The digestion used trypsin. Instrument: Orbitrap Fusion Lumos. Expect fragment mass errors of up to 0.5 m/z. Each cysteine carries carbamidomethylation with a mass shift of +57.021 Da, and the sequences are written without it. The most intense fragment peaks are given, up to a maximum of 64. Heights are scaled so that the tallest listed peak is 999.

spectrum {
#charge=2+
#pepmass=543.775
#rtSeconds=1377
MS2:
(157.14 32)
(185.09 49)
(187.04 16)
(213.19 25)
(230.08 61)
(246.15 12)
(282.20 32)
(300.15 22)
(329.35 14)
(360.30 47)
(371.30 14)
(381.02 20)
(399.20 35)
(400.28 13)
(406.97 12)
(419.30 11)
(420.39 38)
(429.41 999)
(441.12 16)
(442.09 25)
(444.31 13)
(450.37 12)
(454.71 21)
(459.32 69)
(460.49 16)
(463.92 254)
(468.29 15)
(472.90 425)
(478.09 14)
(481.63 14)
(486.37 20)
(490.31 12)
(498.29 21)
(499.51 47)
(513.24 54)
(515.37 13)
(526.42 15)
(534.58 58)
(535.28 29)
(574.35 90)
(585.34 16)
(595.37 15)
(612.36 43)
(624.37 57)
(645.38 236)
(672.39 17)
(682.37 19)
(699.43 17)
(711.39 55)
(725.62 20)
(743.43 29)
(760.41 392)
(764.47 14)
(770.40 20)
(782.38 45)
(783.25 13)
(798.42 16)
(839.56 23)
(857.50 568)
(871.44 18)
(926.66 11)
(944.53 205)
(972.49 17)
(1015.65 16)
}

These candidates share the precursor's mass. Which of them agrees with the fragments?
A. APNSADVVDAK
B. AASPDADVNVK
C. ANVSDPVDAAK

B, AASPDADVNVK. Counting the matched b and y ions gives 3 for A, 15 for B and 2 for C.

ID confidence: high
Labelled peaks: 360.30 (y3), 459.32 (y4), 574.35 (y5), 645.38 (y6), 760.41 (y7), 857.50 (y8), 429.41 (y8^2+), 944.53 (y9), 472.90 (y9^2+), 230.08 (b3), 442.09 (b5), 513.24 (b6), 743.43 (y7-17), 839.56 (y8-18), 463.92 (y9-18^2+), 460.49 (y4 isotope)